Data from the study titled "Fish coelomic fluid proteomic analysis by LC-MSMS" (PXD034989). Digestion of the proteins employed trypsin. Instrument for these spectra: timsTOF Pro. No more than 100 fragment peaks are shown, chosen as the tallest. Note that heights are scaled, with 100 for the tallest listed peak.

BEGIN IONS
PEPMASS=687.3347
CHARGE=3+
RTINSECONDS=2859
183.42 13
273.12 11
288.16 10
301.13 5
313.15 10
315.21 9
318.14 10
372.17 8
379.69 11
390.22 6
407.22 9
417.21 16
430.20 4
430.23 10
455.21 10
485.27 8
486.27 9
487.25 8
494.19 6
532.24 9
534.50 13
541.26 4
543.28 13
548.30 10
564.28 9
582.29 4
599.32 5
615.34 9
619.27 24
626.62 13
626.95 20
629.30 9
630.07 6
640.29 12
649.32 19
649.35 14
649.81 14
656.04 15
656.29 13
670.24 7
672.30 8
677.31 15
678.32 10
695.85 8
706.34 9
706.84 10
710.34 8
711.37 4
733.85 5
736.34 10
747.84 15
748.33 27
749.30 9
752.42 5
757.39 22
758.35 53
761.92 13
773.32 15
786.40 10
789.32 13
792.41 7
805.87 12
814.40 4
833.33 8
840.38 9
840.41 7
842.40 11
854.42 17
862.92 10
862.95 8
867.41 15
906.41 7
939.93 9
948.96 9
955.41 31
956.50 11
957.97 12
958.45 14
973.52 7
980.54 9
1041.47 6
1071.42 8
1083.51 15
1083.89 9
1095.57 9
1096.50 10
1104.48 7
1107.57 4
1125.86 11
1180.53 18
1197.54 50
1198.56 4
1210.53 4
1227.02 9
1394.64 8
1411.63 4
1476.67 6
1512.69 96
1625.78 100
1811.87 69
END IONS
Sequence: FTSVITDVNKDYNTETGR
Reliability: confident
Competing matches: none
Monoisotopic mass: 2058.9858 Da
Mass error: -1.7 ppm
Precursor neutral mass: 2058.982 Da
Residues the ladder does not order: F1-T2, D7-V8, Y12-R18
Assigned peaks: TSV internal at 288.16 | b3-H2O at 318.14 | b4-H2O at 417.21 | b5 at 548.30 | y11-NH3++ at 640.29 | b6 at 649.35 | y13-H2O++ at 747.84 | y13-NH3++ at 748.33 | y7 at 840.38 | y15-NH3++ at 854.42 | y15++ at 862.92 | b16-NH3++ at 906.41 | y8 at 955.41 | y9 at 1083.51 | y10-NH3 at 1180.53 | y10 at 1197.54 | y12 at 1411.63 | y13 at 1512.69 | y14 at 1625.78 | y16 at 1811.87